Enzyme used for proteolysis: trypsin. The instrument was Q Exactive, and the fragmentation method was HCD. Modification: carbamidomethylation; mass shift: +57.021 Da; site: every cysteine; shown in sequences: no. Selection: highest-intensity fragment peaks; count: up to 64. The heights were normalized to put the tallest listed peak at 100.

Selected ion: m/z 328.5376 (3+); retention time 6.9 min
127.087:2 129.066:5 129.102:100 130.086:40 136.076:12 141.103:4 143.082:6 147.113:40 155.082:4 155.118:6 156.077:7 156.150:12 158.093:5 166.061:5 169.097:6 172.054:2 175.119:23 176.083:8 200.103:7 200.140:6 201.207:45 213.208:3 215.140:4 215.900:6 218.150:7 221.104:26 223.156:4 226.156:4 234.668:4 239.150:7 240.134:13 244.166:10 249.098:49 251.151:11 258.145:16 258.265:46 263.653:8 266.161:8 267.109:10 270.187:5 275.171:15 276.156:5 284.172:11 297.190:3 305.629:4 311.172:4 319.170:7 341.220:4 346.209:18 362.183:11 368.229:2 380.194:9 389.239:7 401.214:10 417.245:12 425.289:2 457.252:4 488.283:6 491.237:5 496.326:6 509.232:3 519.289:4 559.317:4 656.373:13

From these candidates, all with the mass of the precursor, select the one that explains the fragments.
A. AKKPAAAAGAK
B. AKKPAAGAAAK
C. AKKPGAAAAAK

AKKPAAAAGAK, labeled A. Matched b and y ions: 11 for A, 9 for B and 6 for C.

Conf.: 0.99
Matched peaks: y1-H2O+ = 129.102; y1-NH3+ = 130.086; y1+ = 147.113; AAG internal = 200.103; b2+ = 200.140; y2+ = 218.150; PAA internal = 240.134; y3-NH3+ = 258.145; y3+ = 275.171; KPA internal = 297.190; PAAA internal = 311.172; y4+ = 346.209; KPAA internal = 368.229; y5+ = 417.245; b4+ = 425.289; y6+ = 488.283; b5+ = 496.326; y7+ = 559.317; y8+ = 656.373